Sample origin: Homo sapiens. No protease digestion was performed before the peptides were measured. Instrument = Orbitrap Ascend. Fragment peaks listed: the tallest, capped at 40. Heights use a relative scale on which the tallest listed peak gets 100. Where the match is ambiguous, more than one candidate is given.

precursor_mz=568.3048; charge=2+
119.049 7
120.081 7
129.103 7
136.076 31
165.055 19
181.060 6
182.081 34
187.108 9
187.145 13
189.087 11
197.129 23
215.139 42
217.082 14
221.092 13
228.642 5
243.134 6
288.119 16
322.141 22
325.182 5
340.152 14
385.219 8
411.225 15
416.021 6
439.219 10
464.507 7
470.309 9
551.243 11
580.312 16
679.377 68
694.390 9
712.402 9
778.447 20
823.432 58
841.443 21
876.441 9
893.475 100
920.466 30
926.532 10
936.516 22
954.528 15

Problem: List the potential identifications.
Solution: ELDVVREIY
Confidence: 0.99

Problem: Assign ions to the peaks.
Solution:
y7: 893.48
y5: 679.38
b7-H2O: 823.43
a2: 215.14
y1: 182.08
imm. Y: 136.08
b8-H2O: 936.52
b7: 841.44
y6: 778.45
y4: 580.31
b8: 954.53
b3-H2O: 340.15
b4-H2O: 439.22
a8: 926.53
b6: 712.40
b6-H2O: 694.39
y7-NH3: 876.44
int. VRE: 385.22
b2: 243.13

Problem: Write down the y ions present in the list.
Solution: y1, y4, y5, y6 and y7.